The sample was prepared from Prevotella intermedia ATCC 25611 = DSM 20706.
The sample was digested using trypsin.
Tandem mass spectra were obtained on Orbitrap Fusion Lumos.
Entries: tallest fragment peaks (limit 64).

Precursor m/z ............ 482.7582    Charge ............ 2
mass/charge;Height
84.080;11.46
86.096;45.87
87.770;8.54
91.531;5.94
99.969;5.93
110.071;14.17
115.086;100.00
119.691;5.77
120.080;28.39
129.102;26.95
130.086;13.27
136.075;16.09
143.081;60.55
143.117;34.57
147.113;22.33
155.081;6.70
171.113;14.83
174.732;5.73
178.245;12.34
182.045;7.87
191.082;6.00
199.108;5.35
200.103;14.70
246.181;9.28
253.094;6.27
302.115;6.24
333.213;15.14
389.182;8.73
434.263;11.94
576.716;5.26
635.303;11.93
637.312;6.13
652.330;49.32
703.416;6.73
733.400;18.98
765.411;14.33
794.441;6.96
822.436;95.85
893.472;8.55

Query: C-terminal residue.
Lysine [K].

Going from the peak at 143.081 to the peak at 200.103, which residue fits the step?
The separation is 57.022, consistent with glycine (G) at residue mass 57.021.

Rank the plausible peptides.
AAGLW[+31.9898]TSVK [highly likely]

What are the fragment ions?
| m/z | ion |
|---|---|
| 115.086 | a2 |
| 822.436 | y7 |
| 143.081 | b2 |
| 652.330 | y5 |
| 86.096 | L/I immonium |
| 143.117 | internal GL-CO |
| 129.102 | y1-H2O |
| 147.113 | y1 |
| 333.213 | y3 |
| 171.113 | internal GL |
| 200.103 | b3 |
| 765.411 | y6 |
| 130.086 | y1-NH3 |
| 434.263 | y4 |
| 635.303 | y5-NH3 |
| 84.080 | K-NH3 immonium |
| 246.181 | y2 |
| 389.182 | internal GLW[+31.9898] |
| 893.472 | y8 |

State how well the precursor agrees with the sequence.
-0.7 ppm, based on a calculated m/z of 482.7585.

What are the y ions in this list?
y1, y2, y3, y4, y5, y6, y7 and y8.